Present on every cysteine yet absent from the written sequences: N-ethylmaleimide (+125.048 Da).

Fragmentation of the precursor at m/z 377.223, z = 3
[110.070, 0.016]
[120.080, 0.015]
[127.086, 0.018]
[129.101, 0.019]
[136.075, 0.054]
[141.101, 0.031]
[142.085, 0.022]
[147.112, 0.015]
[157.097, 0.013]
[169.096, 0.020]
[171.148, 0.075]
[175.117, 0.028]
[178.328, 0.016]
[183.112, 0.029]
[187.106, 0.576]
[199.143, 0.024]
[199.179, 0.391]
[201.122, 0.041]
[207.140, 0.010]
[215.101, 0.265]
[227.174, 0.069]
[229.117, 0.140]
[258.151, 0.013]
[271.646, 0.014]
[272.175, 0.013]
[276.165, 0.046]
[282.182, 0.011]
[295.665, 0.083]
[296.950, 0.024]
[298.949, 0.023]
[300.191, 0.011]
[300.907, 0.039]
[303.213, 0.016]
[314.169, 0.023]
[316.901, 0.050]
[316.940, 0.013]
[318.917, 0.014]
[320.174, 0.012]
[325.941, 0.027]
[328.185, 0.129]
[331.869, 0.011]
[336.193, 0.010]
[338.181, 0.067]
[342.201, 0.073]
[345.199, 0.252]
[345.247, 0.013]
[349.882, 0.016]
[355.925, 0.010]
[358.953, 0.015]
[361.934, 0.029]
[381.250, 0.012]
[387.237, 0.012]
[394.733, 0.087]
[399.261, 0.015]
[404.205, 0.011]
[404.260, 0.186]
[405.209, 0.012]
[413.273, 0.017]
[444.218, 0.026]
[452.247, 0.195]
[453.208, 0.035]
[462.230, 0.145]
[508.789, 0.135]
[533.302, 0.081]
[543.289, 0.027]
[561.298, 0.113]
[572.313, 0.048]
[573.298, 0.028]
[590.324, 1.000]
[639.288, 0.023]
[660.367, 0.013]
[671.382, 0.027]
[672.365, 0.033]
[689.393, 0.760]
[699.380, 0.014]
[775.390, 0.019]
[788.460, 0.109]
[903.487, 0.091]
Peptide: LLDVVGETRK
ID confidence: secure
Modified residues: none; Molecular formula: C49H88N14O16; Share of listed intensity explained: 81%; Bond coverage: 9 of 9; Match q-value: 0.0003; Observed mass: 1128.647 Da; Order not shown by the fragments: none
Peak annotations:
129.101,y1-18
147.112,y1
157.097,int(VG)
171.148,int(VV-28)
187.106,int(DV-28)
199.143,int(VV)
199.179,a2
201.122,int(LD-28)
215.101,int(DV)
227.174,b2
229.117,int(LD)
258.151,y4-18^2+
295.665,y5^2+
303.213,y2
314.169,int(DVV)
328.185,int(LDV)
336.193,y6-18^2+
342.201,b3
345.199,y6^2+
387.237,y3-17
394.733,y7^2+
404.260,y3
444.218,int(GETR)
452.247,y8^2+
508.789,y9^2+
533.302,y4
572.313,y5-18
573.298,y5-17
590.324,y5
671.382,y6-18
672.365,y6-17
689.393,y6
788.460,y7
903.487,y8

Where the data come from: The study's record names Yarrowia lipolytica and Rhodotorula toruloides. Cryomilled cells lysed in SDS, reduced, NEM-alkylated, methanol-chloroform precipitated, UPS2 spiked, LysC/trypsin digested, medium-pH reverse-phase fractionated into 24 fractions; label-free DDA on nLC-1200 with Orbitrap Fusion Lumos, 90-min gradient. Sample conditions: strain: IFO0880; material: cells; method: label-free data-dependent acquisition, Orbitrap Fusion Lumos. Enzymatic digestion was performed using trypsin. Fragmentation technique: HCD.